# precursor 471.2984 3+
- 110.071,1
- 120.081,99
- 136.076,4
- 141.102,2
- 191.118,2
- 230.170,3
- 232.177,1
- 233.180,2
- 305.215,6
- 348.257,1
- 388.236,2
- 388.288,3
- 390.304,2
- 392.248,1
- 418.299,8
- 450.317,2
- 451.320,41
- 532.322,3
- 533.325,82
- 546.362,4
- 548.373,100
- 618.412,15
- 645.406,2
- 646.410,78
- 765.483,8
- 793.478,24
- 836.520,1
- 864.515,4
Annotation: {"y1": 451.320, "y2": 548.373, "b1": 418.299, "b2": 533.325, "b3": 646.410, "b4": 793.478, "b5": 864.515, "a1": 390.304, "a3": 618.412, "a4": 765.483, "a5": 836.520, "immonium F": 120.081, "cleaved tag": 305.215}
Shortlist:
* [+304.2071]-LDIFAPK[+304.2071] (99%)
Mods: a TMTpro tag on the N-terminus and a TMTpro tag on K7; Elemental formula: C55[13C]14H112N10[15N]4O16; Calculated monoisotopic mass: 1410.8732 Da; Error: +0.1 ppm; Explained intensity: 93%; Residues the ladder does not order: none

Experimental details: The sample was obtained from Rattus norvegicus. Conditions of this sample: material: hippocampus; time: aged (70 weeks old at start); tmt mix: ethanol gavage and water gavage rats; fraction: 5. Protease for the digest: trypsin. Instrument used: Q Exactive HF.